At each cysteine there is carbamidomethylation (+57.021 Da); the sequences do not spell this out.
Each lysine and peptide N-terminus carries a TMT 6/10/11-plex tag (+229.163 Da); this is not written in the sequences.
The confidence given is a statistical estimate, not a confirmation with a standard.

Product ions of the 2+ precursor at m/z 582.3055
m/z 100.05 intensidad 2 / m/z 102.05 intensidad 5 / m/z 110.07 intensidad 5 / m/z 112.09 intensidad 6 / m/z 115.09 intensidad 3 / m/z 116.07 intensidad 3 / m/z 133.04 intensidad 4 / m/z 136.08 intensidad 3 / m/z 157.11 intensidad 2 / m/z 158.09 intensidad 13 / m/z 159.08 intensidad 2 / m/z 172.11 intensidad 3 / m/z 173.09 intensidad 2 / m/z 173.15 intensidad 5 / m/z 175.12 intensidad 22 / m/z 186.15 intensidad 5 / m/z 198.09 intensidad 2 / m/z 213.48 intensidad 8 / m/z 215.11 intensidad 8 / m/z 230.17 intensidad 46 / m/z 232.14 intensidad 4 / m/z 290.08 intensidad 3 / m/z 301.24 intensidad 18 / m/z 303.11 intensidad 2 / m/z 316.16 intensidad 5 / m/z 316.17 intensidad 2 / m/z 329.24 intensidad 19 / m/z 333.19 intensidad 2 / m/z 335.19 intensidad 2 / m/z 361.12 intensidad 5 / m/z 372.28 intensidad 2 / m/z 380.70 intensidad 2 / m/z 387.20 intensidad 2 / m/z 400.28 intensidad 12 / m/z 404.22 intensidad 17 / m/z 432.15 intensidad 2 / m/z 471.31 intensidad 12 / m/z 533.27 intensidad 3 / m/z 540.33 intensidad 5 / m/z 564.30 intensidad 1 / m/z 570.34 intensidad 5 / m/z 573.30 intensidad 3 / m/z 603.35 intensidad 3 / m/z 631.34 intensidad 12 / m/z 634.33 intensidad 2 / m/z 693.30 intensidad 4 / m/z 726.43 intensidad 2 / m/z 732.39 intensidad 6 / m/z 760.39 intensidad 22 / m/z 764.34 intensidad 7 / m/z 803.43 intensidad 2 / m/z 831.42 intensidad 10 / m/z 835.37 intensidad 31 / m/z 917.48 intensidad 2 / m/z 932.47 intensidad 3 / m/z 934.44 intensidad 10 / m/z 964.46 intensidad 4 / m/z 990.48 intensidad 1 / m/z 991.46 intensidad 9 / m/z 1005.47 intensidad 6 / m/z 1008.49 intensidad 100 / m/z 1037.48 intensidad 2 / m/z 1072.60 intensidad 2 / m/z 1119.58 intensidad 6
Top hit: VAACEATGR
Reliability: 99%
Monoisotopic mass: 1162.5967 Da
Mass error: -0.3 ppm
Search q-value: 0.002
Source protein: Complement receptor type 2 (CR2, P20023)
Protein positions: 468-476
Neutral mass: 1162.596 Da
Stretches of unproven order: none
Annotation: [(230.17, "cleaved tag"), (835.37, "y8"), (760.39, "b5"), (175.12, "y1"), (329.24, "b1"), (301.24, "a1"), (404.22, "y4"), (158.09, "y1-NH3"), (471.31, "b3"), (631.34, "b4"), (400.28, "b2"), (831.42, "b6"), (215.11, "y2-NH3"), (764.34, "y7"), (112.09, "imm. R-NH3"), (732.39, "a5"), (316.16, "y3-NH3"), (102.05, "imm. E"), (361.12, "internal-ACE"), (133.04, "imm. C(cam)"), (232.14, "y2"), (693.30, "y6"), (932.47, "b7"), (290.08, "internal-CE"), (573.30, "parent-H2O^2+"), (603.35, "a4"), (533.27, "y5"), (333.19, "y3"), (803.43, "a6"), (432.15, "internal-AACE"), (173.09, "internal-AT"), (387.20, "y4-NH3"), (157.11, "y1-H2O"), (159.08, "internal-TG"), (372.28, "a2"), (303.11, "internal-AAC")]

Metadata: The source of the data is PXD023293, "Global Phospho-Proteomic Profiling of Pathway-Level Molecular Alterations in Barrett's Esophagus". Organism: Homo sapiens. The digesting enzyme was trypsin. Acquisition instrument: Q Exactive HF-X. Fragment m/z values are singly charged equivalents where a charge could be assigned, and as recorded otherwise.